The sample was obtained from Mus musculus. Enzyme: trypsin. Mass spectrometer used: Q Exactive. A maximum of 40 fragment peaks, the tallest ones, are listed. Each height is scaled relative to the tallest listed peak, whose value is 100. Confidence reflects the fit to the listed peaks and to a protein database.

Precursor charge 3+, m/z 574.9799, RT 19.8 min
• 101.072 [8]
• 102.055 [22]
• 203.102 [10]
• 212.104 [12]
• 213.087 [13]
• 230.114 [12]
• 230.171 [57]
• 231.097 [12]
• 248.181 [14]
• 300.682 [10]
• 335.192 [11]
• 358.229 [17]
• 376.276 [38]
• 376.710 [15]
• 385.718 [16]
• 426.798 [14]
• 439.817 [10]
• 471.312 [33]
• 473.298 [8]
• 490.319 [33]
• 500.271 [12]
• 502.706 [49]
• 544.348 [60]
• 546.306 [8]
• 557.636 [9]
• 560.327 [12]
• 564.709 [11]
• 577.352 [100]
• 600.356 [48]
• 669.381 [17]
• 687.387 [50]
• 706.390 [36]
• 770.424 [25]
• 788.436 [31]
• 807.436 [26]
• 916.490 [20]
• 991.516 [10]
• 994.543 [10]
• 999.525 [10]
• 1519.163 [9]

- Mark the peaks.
  y1 +K(+229.16) 376.276, y2 +N 490.319, y3 +S 577.352, y4 +E 706.390, y5 +T 807.436, b1 +(+229.16)-Q 358.229, b2 +L 471.312, b3 +E 600.356, b4 +S 687.387, b5 +T 788.436, b6 +Q 916.490, y3-NH3 560.327, b4-H2O 669.381, b5-H2O 770.424, b7-H2O 999.525, int TE-CO 203.102, int TQ-H2O 212.104, int TE-H2O 213.087, int TQ 230.114, int TE 231.097, imm. Q 101.072, imm. E 102.055, cleaved tag 230.171

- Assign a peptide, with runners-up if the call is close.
    (+229.16)-QLESTQTESNK(+229.16), probability 99%

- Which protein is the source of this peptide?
  Kinesin-1 heavy chain (Kif5b, Q61768), residues 610 to 620.

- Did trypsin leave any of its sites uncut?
  No missed cleavages.

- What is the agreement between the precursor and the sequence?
  Using the theoretical m/z of 574.9807, one obtains an error of -1.3 ppm.

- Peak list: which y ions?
  y1, y2, y3, y4 and y5.